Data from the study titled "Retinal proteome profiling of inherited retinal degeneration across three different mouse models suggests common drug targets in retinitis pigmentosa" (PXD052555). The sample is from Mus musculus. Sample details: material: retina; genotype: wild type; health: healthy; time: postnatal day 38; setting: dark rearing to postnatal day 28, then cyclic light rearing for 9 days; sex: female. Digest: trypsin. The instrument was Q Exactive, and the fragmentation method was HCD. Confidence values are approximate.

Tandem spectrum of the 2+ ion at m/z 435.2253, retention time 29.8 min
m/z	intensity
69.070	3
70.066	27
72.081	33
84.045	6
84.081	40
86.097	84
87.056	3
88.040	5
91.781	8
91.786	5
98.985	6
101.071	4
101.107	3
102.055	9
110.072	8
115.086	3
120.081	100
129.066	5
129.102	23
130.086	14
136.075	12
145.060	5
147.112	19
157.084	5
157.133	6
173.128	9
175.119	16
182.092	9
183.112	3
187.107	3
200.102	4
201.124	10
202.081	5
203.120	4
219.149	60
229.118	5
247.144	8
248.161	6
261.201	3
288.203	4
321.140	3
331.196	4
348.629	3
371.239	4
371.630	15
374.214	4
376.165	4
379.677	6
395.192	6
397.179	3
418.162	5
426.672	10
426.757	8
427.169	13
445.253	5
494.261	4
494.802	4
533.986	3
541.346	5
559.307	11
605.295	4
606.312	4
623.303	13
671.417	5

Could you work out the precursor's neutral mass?
868.436 Da = 2 × (m/z − 1.00728).

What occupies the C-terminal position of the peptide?
Lysine (K)

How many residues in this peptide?
Its length is 7 residues.

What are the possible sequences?
- FVEVM[Oxidation]TK (99%)

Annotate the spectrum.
[(147.112, "y1+"), (248.161, "y2+"), (395.192, "y3+"), (494.261, "y4+"), (623.303, "y5+"), (247.144, "b2+"), (129.102, "y1-H2O+"), (130.086, "y1-NH3+"), (331.196, "y3-CH4SO+"), (559.307, "y5-CH4SO+"), (605.295, "y5-H2O+"), (219.149, "a2+"), (72.081, "imm(V)"), (84.045, "imm(E-H2O)"), (84.081, "imm(K-NH3)"), (101.107, "imm(K)"), (102.055, "imm(E)"), (120.081, "imm(F)")]

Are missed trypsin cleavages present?
It has none.